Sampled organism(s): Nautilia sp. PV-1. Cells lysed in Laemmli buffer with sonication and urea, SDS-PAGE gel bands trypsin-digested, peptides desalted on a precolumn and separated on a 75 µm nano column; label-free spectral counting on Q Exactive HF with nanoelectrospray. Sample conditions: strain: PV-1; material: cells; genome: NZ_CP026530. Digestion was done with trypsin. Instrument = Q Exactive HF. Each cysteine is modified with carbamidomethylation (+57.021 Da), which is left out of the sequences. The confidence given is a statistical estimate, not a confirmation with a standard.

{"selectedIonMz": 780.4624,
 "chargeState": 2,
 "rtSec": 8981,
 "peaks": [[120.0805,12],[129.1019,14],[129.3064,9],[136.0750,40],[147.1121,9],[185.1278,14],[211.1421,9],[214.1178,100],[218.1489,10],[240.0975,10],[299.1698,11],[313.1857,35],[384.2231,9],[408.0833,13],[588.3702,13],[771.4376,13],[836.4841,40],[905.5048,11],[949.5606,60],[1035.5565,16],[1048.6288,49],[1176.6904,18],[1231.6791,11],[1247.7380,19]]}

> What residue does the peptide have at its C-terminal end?
Lysine (K)

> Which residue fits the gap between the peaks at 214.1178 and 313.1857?
Difference 99.0679, in line with valine (V) (residue mass 99.0684).

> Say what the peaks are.
147.1121: y1, 218.1489: y2, 588.3702: y6, 836.4841: y8, 949.5606: y9, 1048.6288: y10, 1176.6904: y11, 1247.7380: y12, 214.1178: b2, 313.1857: b3, 384.2231: b4, 129.1019: y1-18, 185.1278: LA internal, 299.1698: VAQ internal, 120.0805: immonium F

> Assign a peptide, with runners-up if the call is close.
VNVAQVITFGSLLAK
Confidence: very strong, 99%

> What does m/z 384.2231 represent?
The signal at m/z 384.2231 corresponds to b4, namely the first 4 residues (VNVA), charge 1+.

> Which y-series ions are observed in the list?
y1, y2, y6, y8, y9, y10, y11 and y12.

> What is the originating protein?
DNA polymerase III subunit alpha (NAMH_1334, B9L5T8, Nautilia profundicola), residues 428 to 442.

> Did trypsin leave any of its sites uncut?
Zero.